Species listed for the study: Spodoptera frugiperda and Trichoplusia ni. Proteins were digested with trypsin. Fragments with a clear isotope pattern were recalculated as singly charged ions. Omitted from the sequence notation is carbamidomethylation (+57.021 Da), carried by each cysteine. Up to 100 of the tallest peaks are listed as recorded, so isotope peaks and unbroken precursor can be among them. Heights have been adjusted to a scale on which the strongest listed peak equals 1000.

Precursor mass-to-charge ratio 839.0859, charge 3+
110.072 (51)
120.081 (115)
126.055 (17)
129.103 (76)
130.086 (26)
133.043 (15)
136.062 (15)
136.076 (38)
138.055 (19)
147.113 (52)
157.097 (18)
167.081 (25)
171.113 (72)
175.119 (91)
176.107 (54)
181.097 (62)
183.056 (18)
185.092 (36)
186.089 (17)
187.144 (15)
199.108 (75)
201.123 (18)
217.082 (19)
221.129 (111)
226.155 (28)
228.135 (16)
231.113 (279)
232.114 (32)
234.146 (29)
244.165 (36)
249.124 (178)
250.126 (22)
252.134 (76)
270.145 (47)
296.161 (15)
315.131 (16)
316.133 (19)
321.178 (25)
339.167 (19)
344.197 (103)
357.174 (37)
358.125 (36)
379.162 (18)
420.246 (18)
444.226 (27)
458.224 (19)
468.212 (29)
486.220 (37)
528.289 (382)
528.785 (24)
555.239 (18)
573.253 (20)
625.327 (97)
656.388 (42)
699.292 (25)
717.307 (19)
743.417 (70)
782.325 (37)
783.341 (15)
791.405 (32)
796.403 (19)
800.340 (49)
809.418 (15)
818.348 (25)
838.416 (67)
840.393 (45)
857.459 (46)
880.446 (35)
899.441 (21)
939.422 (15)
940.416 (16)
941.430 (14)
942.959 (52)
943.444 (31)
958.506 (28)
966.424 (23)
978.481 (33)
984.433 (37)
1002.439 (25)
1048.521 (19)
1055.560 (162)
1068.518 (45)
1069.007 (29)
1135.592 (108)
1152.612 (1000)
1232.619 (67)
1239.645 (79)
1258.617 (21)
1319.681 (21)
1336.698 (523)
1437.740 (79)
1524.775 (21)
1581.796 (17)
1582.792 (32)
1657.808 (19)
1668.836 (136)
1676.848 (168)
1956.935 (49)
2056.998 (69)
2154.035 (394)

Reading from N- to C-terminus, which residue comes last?
Arginine [R].

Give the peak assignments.
1152.61,y10
1336.70,y12
2154.04,y21
528.29,y4
231.11,b2-H2O
249.12,b2
1055.56,y9
1668.84,y16
120.08,immonium F
221.13,a2
1135.59,y10-NH3
344.20,b3-H2O
625.33,int. PPTNSK
175.12,y1
1239.65,y11
1437.74,y13
252.13,int. PTA-H2O
199.11,int. PT
171.11,int. PT-CO
743.42,y6
2057.00,y20
181.10,int. PT-H2O
942.96,y18++
270.15,int. PTA
857.46,y7
1068.52,y21-H2O++
656.39,y5
486.22,int. PTASE
185.09,int. PS
978.48,y19++
232.11,b2-H2O 13C
791.41,y15++
226.16,int. KP
958.51,y8
167.08,int. PS-H2O
250.13,b2 13C
1319.68,y12-NH3
1524.78,y14
899.44,y17++
573.25,int. PTASES
217.08,int. SE
157.10,int. PS-CO
1581.80,y15
296.16,int. PPT

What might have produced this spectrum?
FTIPTASESGSTPSPPTNSKPQQR, probability 99%